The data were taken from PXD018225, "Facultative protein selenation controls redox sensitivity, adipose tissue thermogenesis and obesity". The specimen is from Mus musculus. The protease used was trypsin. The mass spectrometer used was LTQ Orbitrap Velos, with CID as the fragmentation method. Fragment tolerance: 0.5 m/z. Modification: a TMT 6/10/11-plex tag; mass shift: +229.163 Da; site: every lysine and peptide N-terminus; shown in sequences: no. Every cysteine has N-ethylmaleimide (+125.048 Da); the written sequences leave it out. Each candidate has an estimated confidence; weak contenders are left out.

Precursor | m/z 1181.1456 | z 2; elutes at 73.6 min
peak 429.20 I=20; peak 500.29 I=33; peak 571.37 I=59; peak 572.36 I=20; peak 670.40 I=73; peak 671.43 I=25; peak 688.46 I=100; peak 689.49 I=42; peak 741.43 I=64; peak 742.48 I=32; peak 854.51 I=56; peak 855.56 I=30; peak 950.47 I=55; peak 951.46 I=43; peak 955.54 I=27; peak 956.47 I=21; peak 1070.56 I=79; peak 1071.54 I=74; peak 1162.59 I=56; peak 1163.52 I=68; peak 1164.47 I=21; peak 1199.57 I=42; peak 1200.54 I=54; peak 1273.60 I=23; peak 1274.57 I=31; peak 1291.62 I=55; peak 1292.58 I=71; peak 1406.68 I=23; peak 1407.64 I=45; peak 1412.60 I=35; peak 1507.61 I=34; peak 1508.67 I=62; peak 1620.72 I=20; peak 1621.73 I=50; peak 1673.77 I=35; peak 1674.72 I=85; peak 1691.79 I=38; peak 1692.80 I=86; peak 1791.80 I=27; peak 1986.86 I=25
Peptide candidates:
#1 QAAAVALTDEPDFDGAALK 99%
Formula: C99[13C]8H171N23[15N]2O34; Monoisotopic mass: 2360.2629 Da; Cleavages seen: 11 of 18; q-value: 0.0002; Protein: Something about silencing protein 10 (Utp3, Q9JI13); Position in protein: 349-367; Order not fixed by the main ion series: Q1-A2, P11-D12, F13-D14, G15-K19
Explained peaks: 429.20 -> b2, 500.29 -> b3, 571.37 -> b4, 572.36 -> b4 M+1, 670.40 -> b5, 688.46 -> y5, 689.49 -> y5 M+1, 741.43 -> b6, 742.48 -> b6 M+1, 854.51 -> b7, 855.56 -> b7 M+1, 950.47 -> y7, 955.54 -> b8, 956.47 -> b8 M+1, 1070.56 -> b9, 1162.59 -> y9, 1199.57 -> b10, 1273.60 -> y10-H2O, 1291.62 -> y10, 1406.68 -> y11, 1507.61 -> y12, 1620.72 -> y13, 1673.77 -> b14, 1691.79 -> y14, 1986.86 -> y18-NH3